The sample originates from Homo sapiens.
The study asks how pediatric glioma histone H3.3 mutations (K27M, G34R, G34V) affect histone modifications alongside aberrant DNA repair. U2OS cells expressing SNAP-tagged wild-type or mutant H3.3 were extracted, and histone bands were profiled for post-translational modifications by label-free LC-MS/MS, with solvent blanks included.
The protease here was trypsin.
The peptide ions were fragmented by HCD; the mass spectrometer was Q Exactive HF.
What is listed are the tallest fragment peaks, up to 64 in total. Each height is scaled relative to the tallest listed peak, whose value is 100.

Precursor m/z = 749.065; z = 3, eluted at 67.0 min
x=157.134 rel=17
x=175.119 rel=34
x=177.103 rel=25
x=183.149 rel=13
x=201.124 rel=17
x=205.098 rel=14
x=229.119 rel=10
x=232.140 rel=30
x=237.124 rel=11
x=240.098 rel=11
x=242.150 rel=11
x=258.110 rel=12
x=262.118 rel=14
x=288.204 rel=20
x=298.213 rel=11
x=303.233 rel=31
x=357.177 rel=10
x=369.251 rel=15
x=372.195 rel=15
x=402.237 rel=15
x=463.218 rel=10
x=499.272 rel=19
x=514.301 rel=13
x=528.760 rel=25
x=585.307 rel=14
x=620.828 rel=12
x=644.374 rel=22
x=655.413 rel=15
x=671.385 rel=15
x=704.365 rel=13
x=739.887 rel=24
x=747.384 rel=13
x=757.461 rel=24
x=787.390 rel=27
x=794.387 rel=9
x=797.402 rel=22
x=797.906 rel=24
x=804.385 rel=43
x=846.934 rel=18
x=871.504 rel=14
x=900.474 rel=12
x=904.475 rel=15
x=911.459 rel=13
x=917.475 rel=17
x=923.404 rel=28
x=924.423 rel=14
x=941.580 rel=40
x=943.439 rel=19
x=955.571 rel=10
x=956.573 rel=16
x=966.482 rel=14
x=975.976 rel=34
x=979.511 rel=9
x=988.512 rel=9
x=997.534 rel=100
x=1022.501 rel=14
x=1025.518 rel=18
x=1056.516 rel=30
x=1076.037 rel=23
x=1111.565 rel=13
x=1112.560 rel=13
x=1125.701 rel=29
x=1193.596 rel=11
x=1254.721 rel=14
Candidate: MK(prop)DSYIEVLLPLGSEPELR
Confidence: moderate, 80%
Observed mass: 2244.173 Da
Peak annotations:
175.119 y1
288.204 y2
357.177 y6-NH3++
499.272 y9++
514.301 y4
787.390 y7
794.387 b6
900.474 y8
923.404 b7
979.511 b17++
997.534 y9
1022.501 b8